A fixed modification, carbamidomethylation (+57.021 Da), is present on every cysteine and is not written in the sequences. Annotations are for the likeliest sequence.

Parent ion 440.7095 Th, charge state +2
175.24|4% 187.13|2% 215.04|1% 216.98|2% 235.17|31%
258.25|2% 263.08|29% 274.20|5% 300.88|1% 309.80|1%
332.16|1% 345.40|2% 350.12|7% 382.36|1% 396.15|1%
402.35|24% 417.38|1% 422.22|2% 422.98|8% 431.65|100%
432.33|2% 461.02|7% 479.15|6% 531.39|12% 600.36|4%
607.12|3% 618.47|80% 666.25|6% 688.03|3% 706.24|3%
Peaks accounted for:
y_1 +R 175.24
y_2 +V 274.20
y_4 +GA 402.35
y_5 +E 531.39
y_6 +S 618.47
b_2 +DF 263.08
b_3 +S 350.12
b_4 +E 479.15
b_6 +GA 607.12
b_7 +V 706.24
y_6-H2O 600.36
a_2 235.17
parent-H2O^2+ 431.65
Hits:
1. DFSEGAVR | 99%
Modifications: none
Monoisotopic mass: 879.4086 Da
Bonds covered: 5 of 7
Order not shown by the fragments: D1-F2, G5-A6

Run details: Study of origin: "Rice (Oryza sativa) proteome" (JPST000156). Sample organism: Oryza sativa. Experimental condition: material: undifferentiated cultured cells; extract: tryptic digest; fraction: IEF fraction 1. Protease used: trypsin. MS instrument: LTQ Orbitrap. Fragment m/z values are accurate only to about 0.5.